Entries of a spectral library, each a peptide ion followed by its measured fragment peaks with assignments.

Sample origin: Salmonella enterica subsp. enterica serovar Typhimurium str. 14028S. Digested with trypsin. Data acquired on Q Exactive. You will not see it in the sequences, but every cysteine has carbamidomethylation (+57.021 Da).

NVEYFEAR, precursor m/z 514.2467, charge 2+
72.0816 18 imm. V
84.0815 4
84.5042 2
84.7906 2
86.0971 6
87.9610 2
88.0400 10
90.5985 2
96.8374 4
102.0552 2 imm. E
120.0813 5 imm. F
127.0870 4
129.1021 4
130.0865 3
141.1027 6
143.6157 2
169.0976 8
175.1190 4 y1
186.1241 69 a2
187.1077 7
197.0919 4 b2-NH3
201.1061 5
201.1228 3
214.1185 19 b2
246.1560 17 y2
343.1615 7 b3
375.1991 7 y3
399.3853 2
522.2678 17 y4
523.2782 1
586.3681 4
685.3319 48 y5
700.4044 10
796.3615 11 y6-H2O
814.3735 100 y6
831.4465 7
923.4192 16
928.5042 21
Match probability: 99%

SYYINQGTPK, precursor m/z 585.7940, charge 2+
86.0971 25 imm. L/I
96.8315 12
110.0717 20
129.1023 14 y1-H2O
136.0760 55 imm. Y
147.1131 11 y1
161.1443 8
209.1059 12
223.1080 100 a2
244.1661 15 y2
249.1594 11
251.1035 25 b2
251.9899 9
463.3809 12
644.3360 44 y6
757.4203 47 y7
920.4819 74 y8
962.5188 15
1169.6119 82
Match probability: 99%